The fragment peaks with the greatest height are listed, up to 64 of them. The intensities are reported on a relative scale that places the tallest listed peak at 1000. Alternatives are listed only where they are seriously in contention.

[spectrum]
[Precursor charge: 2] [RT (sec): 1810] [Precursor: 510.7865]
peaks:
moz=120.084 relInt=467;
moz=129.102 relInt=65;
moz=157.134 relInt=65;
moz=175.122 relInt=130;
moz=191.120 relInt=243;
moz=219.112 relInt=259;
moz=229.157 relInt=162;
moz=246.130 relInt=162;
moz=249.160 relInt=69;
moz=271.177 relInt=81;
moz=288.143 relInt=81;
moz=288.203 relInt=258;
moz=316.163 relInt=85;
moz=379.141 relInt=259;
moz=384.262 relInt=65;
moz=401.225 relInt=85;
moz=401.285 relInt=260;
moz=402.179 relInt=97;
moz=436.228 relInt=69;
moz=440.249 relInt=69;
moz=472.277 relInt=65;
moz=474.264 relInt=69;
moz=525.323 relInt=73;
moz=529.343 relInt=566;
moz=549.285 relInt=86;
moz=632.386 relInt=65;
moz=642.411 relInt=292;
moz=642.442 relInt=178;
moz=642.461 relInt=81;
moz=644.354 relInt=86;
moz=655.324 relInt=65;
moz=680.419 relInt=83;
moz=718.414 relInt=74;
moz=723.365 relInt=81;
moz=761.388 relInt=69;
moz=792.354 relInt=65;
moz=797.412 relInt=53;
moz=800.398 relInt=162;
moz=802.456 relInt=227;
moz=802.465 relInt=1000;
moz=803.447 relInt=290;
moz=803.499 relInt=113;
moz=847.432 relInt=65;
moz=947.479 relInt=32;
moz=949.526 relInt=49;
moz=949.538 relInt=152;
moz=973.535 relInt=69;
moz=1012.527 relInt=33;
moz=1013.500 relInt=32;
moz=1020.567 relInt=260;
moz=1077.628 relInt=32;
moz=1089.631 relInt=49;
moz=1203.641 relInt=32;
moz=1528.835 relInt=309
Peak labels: 191.120: a(2); 219.112: b(2); 271.177: y(2)-17; 288.203: y(2); 379.141: b(3); 384.262: y(3)-17; 401.285: y(3); 402.179: int(C[Carbamidomethyl]IQ); 529.343: y(4); 802.456: y(6); 949.526: y(7); 1020.567: p
Assignment: AFC[Carbamidomethyl]IQLLR (99%)
Mods: carbamidomethylation on C3
Calculated monoisotopic mass: 1019.5586 Da
Mass error: -0.2 ppm
Explained intensity: 33%
Bond coverage: 6 of 7
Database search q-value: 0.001
Observed mass: 1019.558 Da
Residues whose order the peaks leave open: L7-R8

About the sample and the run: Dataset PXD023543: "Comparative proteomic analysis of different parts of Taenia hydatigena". Species sampled: Taenia hydatigena. The enzyme used for digestion was trypsin. The mass spectrometer was TripleTOF 5600.